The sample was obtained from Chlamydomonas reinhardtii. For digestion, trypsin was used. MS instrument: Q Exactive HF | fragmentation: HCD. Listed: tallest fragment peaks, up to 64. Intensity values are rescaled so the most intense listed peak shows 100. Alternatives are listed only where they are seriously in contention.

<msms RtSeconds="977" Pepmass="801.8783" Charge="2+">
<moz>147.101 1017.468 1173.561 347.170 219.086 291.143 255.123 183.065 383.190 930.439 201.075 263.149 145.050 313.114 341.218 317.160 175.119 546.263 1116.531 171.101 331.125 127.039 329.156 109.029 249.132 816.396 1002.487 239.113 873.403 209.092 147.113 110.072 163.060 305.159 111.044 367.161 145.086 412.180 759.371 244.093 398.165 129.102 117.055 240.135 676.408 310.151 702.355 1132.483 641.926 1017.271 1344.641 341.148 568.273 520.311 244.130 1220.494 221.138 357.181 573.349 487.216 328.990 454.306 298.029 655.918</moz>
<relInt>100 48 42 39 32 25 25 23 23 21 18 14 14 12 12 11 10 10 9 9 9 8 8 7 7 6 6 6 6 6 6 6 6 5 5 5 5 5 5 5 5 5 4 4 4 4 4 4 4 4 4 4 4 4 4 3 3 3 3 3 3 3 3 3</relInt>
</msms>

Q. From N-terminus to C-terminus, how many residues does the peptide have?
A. Length: 20 residues.

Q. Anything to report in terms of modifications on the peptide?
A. No modifications to list.

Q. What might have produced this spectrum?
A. GDASVGVSGGGGGVGAGGER (99%)

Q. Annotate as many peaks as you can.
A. 175.119 = y1, 244.093 = b3, 244.130 = internal SVG, 313.114 = b4-H2O, 331.125 = b4, 412.180 = b5-H2O, 487.216 = b6, 546.263 = y6, 568.273 = b7-H2O, 702.355 = y8, 759.371 = y9, 816.396 = y10, 930.439 = y12, 1017.468 = y13, 1116.531 = y14, 1173.561 = y15

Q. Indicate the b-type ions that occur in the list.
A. b3, b4 and b6.